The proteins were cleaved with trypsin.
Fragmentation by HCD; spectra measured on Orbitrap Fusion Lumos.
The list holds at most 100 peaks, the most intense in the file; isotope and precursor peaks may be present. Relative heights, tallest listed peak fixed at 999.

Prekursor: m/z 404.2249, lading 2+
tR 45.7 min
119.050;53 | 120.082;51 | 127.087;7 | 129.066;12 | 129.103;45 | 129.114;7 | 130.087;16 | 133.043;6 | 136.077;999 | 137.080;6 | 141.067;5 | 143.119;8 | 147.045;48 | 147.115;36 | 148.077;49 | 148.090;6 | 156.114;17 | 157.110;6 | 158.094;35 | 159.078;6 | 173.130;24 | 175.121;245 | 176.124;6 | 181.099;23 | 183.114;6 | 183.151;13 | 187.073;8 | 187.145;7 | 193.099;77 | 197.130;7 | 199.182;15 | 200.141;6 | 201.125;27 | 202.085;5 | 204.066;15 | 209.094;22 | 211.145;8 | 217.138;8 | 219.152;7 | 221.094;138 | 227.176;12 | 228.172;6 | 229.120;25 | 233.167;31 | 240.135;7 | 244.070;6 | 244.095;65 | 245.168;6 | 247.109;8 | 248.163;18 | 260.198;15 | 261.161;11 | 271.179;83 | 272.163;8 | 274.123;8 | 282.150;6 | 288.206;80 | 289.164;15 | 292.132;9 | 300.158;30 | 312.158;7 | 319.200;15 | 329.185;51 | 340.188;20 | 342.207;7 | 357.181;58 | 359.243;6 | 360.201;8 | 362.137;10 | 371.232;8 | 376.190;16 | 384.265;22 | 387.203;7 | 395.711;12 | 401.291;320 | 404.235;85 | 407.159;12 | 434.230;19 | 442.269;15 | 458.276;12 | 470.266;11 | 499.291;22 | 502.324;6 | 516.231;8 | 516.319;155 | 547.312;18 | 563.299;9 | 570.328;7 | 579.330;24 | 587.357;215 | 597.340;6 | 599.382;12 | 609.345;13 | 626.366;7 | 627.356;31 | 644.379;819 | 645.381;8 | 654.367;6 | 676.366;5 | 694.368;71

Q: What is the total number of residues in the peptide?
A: It contains 7 residues.

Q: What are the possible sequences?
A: YGADILR
Reliability: confident

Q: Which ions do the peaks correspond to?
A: 129.066 (int(GA)) | 129.114 (imm. R) | 136.077 (imm. Y) | 137.080 (imm. Y isotope) | 157.110 (y1-H2O) | 158.094 (y1-NH3) | 159.078 (int(AD-CO)) | 175.121 (y1) | 176.124 (y1 isotope) | 187.073 (int(AD)) | 193.099 (a2) | 199.182 (int(IL-CO)) | 201.125 (int(DI-CO)) | 221.094 (b2) | 227.176 (int(IL)) | 229.120 (int(DI)) | 244.095 (int(GAD)) | 271.179 (y2-NH3) | 274.123 (b3-H2O) | 288.206 (y2) | 292.132 (b3) | 300.158 (int(ADI)) | 342.207 (int(DIL)) | 357.181 (int(GADI)) | 384.265 (y3-NH3) | 395.711 (parent-NH3^2+) | 401.291 (y3) | 407.159 (b4) | 499.291 (y4-NH3) | 516.319 (y4) | 570.328 (y5-NH3) | 587.357 (y5) | 626.366 (y6-H2O) | 627.356 (y6-NH3) | 644.379 (y6) | 645.381 (y6 isotope)